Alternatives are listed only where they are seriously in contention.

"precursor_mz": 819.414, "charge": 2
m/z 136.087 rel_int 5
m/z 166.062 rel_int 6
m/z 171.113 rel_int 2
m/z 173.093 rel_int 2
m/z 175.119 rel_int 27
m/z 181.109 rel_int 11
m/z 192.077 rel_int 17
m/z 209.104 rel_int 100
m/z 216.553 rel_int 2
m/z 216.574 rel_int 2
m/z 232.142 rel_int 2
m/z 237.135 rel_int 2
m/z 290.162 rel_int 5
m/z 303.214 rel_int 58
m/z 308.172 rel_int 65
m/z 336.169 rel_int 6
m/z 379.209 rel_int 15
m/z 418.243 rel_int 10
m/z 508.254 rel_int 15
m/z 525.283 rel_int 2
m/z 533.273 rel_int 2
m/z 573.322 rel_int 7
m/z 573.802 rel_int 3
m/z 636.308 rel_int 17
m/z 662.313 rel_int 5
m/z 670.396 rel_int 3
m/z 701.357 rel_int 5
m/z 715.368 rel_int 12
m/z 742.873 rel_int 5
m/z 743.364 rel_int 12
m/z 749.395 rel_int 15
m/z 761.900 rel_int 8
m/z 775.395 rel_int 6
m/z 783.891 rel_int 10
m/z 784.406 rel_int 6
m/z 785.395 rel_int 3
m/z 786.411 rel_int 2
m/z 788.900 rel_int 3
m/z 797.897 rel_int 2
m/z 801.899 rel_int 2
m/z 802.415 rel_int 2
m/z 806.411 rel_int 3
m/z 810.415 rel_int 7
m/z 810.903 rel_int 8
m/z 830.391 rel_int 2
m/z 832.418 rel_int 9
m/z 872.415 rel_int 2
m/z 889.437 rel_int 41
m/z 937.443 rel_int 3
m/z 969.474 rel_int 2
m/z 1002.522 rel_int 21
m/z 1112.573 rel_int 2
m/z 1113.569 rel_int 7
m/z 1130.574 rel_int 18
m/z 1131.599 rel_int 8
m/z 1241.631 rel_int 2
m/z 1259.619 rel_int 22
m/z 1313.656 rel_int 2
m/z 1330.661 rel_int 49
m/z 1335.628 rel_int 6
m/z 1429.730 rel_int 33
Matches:
1. AHVAEQLGGLEDDKR (99%)
PTMs: none
Calculated monoisotopic mass: 1636.8169 Da
Intensity explained: 82%
Protein: Cell wall synthesis protein Wag31 (FRAAL2205, Q0RNN2)
Residues: 198-212
Protein's organism: Frankia alni
Peak labels: y1 (175.119), y2 (303.214), y3 (418.243), y4 (533.273), y5 (662.313), y6 (775.395), y7 (832.418), y8 (889.437), y9 (1002.522), y10 (1130.574), y11 (1259.619), y12 (1330.661), y13 (1429.730), y13 2+ (715.368), y14 2+ (783.891), b2 (209.104), b3 (308.172), b4 (379.209), b5 (508.254), b6 (636.308), b7 (749.395), b8 (806.411), b13 (1335.628), y8-NH3 (872.415), y10-H2O (1112.573), b3-H2O (290.162), a2 (181.109), prec-H2O 2+ (810.415), prec-NH3 2+ (810.903), int. VA (171.113), int. HV (237.135)

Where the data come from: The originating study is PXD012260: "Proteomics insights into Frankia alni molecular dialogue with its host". Sample species: Frankia alni ACN14a. Recorded for this sample: strain: ACN14a. Enzyme: trypsin. MS instrument: Q Exactive.